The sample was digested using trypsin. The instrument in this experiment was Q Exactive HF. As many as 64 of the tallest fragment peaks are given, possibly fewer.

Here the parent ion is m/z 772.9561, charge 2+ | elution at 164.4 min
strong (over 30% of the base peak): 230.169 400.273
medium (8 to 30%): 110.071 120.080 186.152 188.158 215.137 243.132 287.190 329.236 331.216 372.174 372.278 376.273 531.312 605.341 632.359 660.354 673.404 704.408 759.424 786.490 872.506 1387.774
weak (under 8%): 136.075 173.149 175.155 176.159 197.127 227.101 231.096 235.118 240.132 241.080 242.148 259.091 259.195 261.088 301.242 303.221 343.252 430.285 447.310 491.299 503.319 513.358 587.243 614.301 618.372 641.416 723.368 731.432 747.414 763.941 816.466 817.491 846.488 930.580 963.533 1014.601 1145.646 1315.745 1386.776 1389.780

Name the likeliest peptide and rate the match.
(+229.16)-GLMEVLPEAK(+229.16), very strong, 99%

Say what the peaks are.
376.273 y(1); 447.310 y(2); 673.404 y(4); 786.490 y(5); 1014.601 y(7); 1145.646 y(8); 287.190 b(1); 400.273 b(2); 531.312 b(3); 660.354 b(4); 759.424 b(5); 872.506 b(6); 430.285 y(2)-NH3; 259.195 a(1); 372.278 a(2); 503.319 a(3); 632.359 a(4); 731.432 a(5); 230.169 whole tag

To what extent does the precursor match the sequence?
The calculated m/z equals 772.9597; accordingly, the error equals -4.7 ppm.